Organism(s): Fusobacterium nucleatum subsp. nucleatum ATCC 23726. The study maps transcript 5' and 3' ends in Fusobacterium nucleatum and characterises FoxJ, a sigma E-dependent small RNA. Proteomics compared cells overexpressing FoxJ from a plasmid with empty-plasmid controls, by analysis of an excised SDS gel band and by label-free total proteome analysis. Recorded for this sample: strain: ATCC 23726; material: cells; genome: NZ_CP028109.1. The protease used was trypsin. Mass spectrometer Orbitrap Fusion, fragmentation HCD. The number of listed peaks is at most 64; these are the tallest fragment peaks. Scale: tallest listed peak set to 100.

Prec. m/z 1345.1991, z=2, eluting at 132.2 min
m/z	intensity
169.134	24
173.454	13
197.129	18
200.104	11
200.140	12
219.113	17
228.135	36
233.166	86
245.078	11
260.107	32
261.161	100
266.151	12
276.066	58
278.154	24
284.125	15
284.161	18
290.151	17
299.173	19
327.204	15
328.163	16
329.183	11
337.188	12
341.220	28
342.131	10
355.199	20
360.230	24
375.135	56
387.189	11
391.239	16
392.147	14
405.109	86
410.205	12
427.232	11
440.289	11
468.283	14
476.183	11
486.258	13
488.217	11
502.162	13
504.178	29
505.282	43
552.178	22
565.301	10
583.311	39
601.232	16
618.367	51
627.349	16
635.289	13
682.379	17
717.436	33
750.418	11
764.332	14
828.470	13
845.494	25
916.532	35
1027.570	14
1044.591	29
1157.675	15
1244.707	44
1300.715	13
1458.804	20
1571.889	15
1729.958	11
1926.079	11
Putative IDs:
#1 FIVC(+57.02)DEPVSALDVSIQAQVLNLMK (confidence 0.99)
Elemental formula: C119H197N29O37S2; Backbone bonds with an ion: 17 of 23; From protein: ABC transporter, ATP-binding protein (oppF4, D5RBU9); Protein's organism: Fusobacterium nucleatum; Neutral mass: 2688.384 Da
Ions assigned:
169.134	24	PV-CO internal
173.454	13	?
197.129	18	PV internal
200.104	11	QA internal
200.140	12	QV-CO internal
219.113	17	?
228.135	36	QV internal
233.166	86	a2
245.078	11	DE internal
260.107	32	VC(+57.02) internal
261.161	100	b2
266.151	12	PVS-H2O internal
276.066	58	C(+57.02)D internal
278.154	24	y2
284.125	15	?
284.161	18	PVS internal
290.151	17	?
299.173	19	AQV internal
327.204	15	VLN internal
328.163	16	QAQ internal
329.183	11	SIQ internal
337.188	12	?
341.220	28	QVL internal
342.131	10	DEP internal
355.199	20	PVSA internal
360.230	24	b3
375.135	56	VC(+57.02)D internal
387.189	11	SALD internal
391.239	16	y3
392.147	14	?
405.109	86	C(+57.02)DE internal
410.205	12	?
427.232	11	QAQV internal
440.289	11	VLNL internal
468.283	14	PVSAL internal
476.183	11	?
486.258	13	?
488.217	11	IVC(+57.02)D internal
502.162	13	C(+57.02)DEP internal
504.178	29	VC(+57.02)DE internal
505.282	43	y4
552.178	22	?
565.301	10	?
583.311	39	PVSALD internal
601.232	16	?
618.367	51	y5
627.349	16	?
635.289	13	b5
682.379	17	?
717.436	33	y6
750.418	11	?
764.332	14	b6
828.470	13	y7-NH3
845.494	25	y7
916.532	35	y8
1027.570	14	y9-NH3
1044.591	29	y9
1157.675	15	y10
1244.707	44	y11
1300.715	13	?
1458.804	20	y13
1571.889	15	y14
1729.958	11	y16
1926.079	11	y18